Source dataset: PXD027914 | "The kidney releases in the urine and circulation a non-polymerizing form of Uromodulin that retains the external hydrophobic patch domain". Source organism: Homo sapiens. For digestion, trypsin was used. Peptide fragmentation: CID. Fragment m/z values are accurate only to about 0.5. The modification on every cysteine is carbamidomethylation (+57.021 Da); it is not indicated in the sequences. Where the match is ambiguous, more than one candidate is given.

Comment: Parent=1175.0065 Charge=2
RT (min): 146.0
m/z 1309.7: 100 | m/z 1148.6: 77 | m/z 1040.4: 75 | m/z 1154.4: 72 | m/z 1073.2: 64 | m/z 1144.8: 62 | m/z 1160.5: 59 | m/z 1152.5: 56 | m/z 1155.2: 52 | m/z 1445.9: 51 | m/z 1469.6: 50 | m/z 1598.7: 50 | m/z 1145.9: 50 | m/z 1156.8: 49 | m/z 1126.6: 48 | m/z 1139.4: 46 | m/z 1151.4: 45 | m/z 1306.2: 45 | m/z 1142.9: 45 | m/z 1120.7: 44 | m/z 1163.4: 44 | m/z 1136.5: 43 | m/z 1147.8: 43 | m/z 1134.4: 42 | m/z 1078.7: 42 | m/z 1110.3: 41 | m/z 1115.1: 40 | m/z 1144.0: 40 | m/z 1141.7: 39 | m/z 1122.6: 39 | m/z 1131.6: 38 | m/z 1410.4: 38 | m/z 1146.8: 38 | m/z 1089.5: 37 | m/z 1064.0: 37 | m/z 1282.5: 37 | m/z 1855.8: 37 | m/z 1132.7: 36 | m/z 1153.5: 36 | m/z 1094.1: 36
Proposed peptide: GLIDYETFKELCEQECEW, probability 99%
Mods: only the fixed ones
Formula: C103H149N23O36S2
Monoisotopic mass: 2347.9977 Da
Precursor error: +0.3 ppm
Bond coverage: 6 of 17
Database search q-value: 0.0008
Protein match: Desmoplakin (DSP, P15924)
Position in protein: 2486-2503
Precursor neutral mass: 2347.998 Da
Residues whose order the peaks leave open: G1-F8, E10-L11, Q14-E15, C16-W18
Ions assigned: b11 1309.7, y7 1040.4, b12 1469.6, b13 1598.7, y10 1410.4, y9 1282.5, b15 1855.8